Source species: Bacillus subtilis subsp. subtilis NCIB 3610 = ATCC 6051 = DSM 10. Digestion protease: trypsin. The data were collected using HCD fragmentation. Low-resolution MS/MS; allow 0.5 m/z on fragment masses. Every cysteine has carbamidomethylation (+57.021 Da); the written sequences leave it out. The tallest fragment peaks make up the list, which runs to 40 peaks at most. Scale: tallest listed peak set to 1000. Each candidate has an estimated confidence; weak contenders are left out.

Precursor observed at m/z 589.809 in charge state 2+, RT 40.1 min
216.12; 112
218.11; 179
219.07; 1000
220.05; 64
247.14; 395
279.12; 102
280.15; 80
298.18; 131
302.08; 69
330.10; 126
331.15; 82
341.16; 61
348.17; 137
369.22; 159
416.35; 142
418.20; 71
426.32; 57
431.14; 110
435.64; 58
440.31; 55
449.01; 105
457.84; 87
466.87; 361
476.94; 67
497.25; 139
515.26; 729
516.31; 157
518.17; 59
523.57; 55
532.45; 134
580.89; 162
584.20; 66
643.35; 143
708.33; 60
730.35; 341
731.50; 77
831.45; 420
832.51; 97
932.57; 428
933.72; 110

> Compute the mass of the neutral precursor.
A neutral mass of 1177.603 Da follows from (m/z − 1.00728) × 2.

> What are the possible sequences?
{"DMTTSKPSLAK": "99%"}

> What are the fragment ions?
[(218.11, "y2"), (219.07, "a2"), (247.14, "b2"), (330.10, "b3-H2O"), (348.17, "b3"), (416.35, "y8 2+"), (418.20, "y4"), (431.14, "b4-H2O"), (449.01, "b4"), (457.84, "y9-H2O 2+"), (466.87, "y9 2+"), (497.25, "y5-H2O"), (515.26, "y5"), (516.31, "y5 M+1"), (518.17, "b5-H2O"), (532.45, "y10 2+"), (580.89, "precursor-H2O 2+"), (643.35, "y6"), (730.35, "y7"), (731.50, "y7 M+1"), (831.45, "y8"), (832.51, "y8 M+1"), (932.57, "y9"), (933.72, "y9 M+1")]